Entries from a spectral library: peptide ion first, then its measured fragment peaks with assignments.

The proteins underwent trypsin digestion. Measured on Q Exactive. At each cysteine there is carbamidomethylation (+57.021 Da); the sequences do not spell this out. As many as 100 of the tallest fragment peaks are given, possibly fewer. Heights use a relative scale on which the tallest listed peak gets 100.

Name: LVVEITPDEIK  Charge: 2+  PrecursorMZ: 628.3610
	1043.556 <40> [y9]
	1033.675 <8>
	944.492 <35> [y8]
	824.427 <14>
	815.451 <43> [y7]
	702.365 <29> [y6]
	688.385 <18>
	601.318 <62> [y5]
	342.128 <18> [internal-PDE]
	260.196 <3> [y2]
	235.107 <23>
	229.117 <33> [internal-VE]
	215.139 <19> [internal-IT]
	215.055 <22>
	213.159 <75> [b2]
	201.123 <35> [internal-VE-CO]
	197.128 <4> [internal-IT-H2O]
	185.165 <100> [a2]
	175.119 <29>
	169.097 <7>
	157.133 <4>
	147.113 <14> [y1]
	143.118 <9>
	141.102 <20>
	136.076 <31>
Probability: 99%

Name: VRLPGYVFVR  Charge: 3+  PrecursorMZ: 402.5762
	1053.060 <8>
	1052.951 <7>
	686.398 <53> [b6]
	658.402 <34> [a6]
	523.335 <47> [b5]
	520.323 <43> [y4]
	495.106 <2>
	421.254 <100> [y3]
	384.166 <20>
	329.706 <2>
	274.187 <16> [y2]
	269.950 <2>
	261.041 <7>
	239.150 <2> [b2-NH3]
	219.148 <5>
	214.750 <33>
	214.721 <33>
	214.704 <2>
	202.107 <8>
	175.119 <27> [y1]
	136.076 <72> [imm(Y)]
Probability: 99%